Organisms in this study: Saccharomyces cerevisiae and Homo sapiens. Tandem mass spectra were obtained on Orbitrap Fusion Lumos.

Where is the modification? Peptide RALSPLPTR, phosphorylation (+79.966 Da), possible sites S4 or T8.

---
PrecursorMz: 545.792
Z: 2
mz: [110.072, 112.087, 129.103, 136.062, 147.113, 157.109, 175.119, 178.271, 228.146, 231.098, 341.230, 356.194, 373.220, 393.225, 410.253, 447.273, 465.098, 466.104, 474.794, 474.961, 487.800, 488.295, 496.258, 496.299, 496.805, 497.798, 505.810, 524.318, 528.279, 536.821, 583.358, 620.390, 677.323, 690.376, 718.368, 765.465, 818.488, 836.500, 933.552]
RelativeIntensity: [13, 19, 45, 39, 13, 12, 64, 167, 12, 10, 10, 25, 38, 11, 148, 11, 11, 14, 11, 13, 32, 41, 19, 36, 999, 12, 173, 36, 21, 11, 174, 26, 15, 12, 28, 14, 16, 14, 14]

The residue carrying it is S4: RALS(ph)PLPTR. Modification at S4 explains y3 at 373.220, y5 at 583.358 and b6 at 718.368; modification at T8 does not.

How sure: 99%
Interpreted peaks:
immonium R-NH3: 112.087
y1-H2O: 157.109
y1: 175.119
b2: 228.146
b3: 341.230
y3-NH3: 356.194
y3: 373.220
b4-H3PO4: 410.253
prec-H3PO4(2+): 496.805
y5: 583.358
b6-H3PO4: 620.390
a6: 690.376
b6: 718.368
y7-H3PO4: 765.465
b8-H3PO4: 818.488
y8-H3PO4: 836.500